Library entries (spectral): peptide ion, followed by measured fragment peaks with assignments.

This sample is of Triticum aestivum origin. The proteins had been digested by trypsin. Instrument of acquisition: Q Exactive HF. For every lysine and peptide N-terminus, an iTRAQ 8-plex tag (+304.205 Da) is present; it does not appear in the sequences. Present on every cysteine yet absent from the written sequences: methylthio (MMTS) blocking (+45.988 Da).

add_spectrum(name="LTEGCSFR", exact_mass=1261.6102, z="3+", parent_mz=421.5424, mz_array=[102.055,122.009,136.075,141.093,143.100,143.108,145.109,147.109,153.065,153.109,158.092,175.118,185.092,188.146,201.183,203.102,203.184,207.113,208.729,235.107,247.107,265.118,268.304,293.112,295.188,303.298,305.160,305.210,322.187,409.218,418.292,451.315,475.318,479.064,501.330,552.363,558.216,615.235,726.272,744.282], intensity_array=[628,177,981,212,180,134,208,197,153,780,330,629,147,269,312,239,169,190,847,148,859,930,129,273,143,239,159,306,219,448,696,255,151,126,423,230,253,999,175,272], label=["imm(E)","","","","","","","","","","y_1-NH3","y_1","","","","","","","","","","","","","","","y_2-NH3","tag ion","y_2","y_3","b_1","","","","b_2-H2O","","y_4","y_5","y_6-H2O","y_6"])
Posterior probability: 99%

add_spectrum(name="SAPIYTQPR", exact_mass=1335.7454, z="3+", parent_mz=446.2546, mz_array=[101.071,110.071,136.075,141.093,141.102,143.099,145.100,145.109,153.109,158.092,163.110,167.055,175.119,183.149,201.184,203.183,211.144,219.194,255.144,272.171,305.209,359.027,360.028,361.025,374.231,386.740,392.241,400.229,435.283,440.277,451.315,463.278,496.266,501.277,527.292,646.328,664.340,673.414,777.423,874.474], intensity_array=[86,174,631,85,98,95,130,82,147,91,101,91,296,292,242,98,79,143,332,233,122,170,420,140,362,79,345,96,163,199,189,999,92,449,86,94,980,159,253,104], label=["imm(Q)","","imm(Y)","","","","","","","y_1-NH3","","","y_1","int PI-CO","","","int PI","","y_2-NH3","y_2","tag ion","","","","","","b_1","y_3","a_2","","","b_2","","y_4","","y_5-H2O","y_5","b_4","y_6","y_7"])
Posterior probability: 99%

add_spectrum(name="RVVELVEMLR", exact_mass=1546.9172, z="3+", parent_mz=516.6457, mz_array=[102.055,104.053,112.087,158.092,175.118,186.140,208.760,229.118,231.159,249.059,271.176,316.230,380.750,394.748,419.243,437.293,444.284,451.290,457.302,500.824,543.351,548.285,553.325,565.345,642.420,647.353,701.410,701.911,702.414,703.415,749.447,760.433,771.460,788.488,889.478,901.572,988.543,1000.643,1087.616,1129.683], intensity_array=[287,319,217,291,999,215,133,186,325,154,200,162,257,690,451,176,559,661,346,395,505,574,148,775,241,604,130,135,224,239,156,463,224,443,337,373,179,129,170,285], label=["imm(E)","imm(M)","imm(R-NH3)","y_1-NH3","y_1","","","int VE","b_1²⁺","","y_2-NH3","","","b_4²⁺","y_3","","","b_5²⁺","","b_6²⁺","b_2-NH3","y_4","","b_7²⁺","b_3-NH3","y_5","","","","","","y_6","b_4-NH3","b_4","y_7","b_5","y_8","b_6","y_9","b_7"])
Posterior probability: 99%